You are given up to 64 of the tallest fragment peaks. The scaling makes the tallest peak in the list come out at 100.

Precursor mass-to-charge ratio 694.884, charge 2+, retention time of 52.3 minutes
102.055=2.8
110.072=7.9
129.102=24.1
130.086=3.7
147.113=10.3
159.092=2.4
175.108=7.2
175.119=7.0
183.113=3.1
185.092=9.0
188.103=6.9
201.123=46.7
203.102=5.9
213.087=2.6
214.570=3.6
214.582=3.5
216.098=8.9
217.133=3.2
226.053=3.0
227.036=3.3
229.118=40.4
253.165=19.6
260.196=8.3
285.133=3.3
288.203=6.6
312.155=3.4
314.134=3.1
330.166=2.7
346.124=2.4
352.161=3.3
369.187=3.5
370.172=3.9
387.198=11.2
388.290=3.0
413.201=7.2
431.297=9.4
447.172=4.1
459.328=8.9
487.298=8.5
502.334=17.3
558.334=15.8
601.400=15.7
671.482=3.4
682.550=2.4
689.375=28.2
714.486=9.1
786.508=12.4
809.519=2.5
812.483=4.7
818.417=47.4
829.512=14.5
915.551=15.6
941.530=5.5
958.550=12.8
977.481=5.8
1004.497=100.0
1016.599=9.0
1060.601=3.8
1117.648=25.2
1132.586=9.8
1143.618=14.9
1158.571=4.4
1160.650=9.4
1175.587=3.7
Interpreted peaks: 102.055: imm. E, 129.102: y1-H2O, 130.086: y1-NH3, 147.113: y1, 201.123: a2, 229.118: b2, 260.196: y2, 312.155: b3-H2O, 330.166: b3, 346.124: TED internal, 413.201: b4-H2O, 431.297: y3, 447.172: TTED internal, 502.334: y4, 601.400: y5, 714.486: y6, 812.483: y7-NH3, 829.512: y7, 941.530: y8-NH3, 958.550: y8, 1143.618: y10-NH3, 1160.650: y10
Putative peptide: VETTEDLVAK(+43.01)LK
P(correct): 0.90
Runners-up: none
Mods: carbamylation on K10
Monoisotopic mass: 1387.7559 Da
Matched intensity: 38%
Cleavages seen: 10 of 11
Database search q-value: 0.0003
From protein: Electron transfer flavoprotein subunit beta (Etfb, Q9DCW4)
Protein positions: 239-250
Taxon: Mus musculus

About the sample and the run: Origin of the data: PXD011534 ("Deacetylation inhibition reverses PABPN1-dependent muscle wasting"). The material is from Mus musculus. Cleavage enzyme: trypsin. Acquired on Q Exactive.